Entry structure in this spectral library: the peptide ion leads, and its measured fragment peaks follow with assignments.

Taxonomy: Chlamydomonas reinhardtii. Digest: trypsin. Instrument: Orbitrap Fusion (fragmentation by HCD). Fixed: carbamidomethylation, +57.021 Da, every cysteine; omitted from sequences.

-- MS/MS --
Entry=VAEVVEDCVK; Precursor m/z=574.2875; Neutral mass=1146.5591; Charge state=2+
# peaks
129.102 (11) [y1-H2O]
130.086 (8) [y1-NH3]
136.076 (7)
143.118 (38) [a2]
147.113 (10) [y1]
157.061 (12)
171.113 (50) [b2]
173.128 (18)
173.481 (94)
175.119 (12)
189.295 (7)
201.123 (20) [int. EV-CO]
203.066 (11)
229.118 (18) [int. EV]
251.277 (7)
259.543 (7)
300.155 (59) [b3]
318.093 (12)
329.687 (7)
359.873 (8)
369.523 (6)
371.229 (9) [a4]
375.178 (7) [y6++]
388.732 (7)
395.428 (7)
399.223 (14) [b4]
406.211 (16) [y3]
426.198 (10)
483.248 (7)
489.737 (15)
515.181 (7)
521.238 (22) [y4]
530.624 (7)
549.115 (9)
564.329 (14)
569.207 (7)
589.357 (7)
632.271 (9) [y5-H2O]
632.782 (7)
650.282 (53) [y5]
700.473 (7)
737.449 (7)
743.429 (19)
749.350 (100) [y6]
764.929 (7)
785.788 (7)
800.088 (7)
830.643 (7)
834.989 (7)
848.417 (40) [y7]
913.336 (7)
939.850 (6)
945.486 (13)
959.452 (7) [y8-H2O]
966.281 (7)
971.149 (7)
977.461 (36) [y8]
1005.953 (7)
1018.744 (9)
1040.822 (7)
1048.498 (21) [y9]
1088.646 (7)
1148.951 (8)
1156.988 (7)
Estimated confidence: 0.99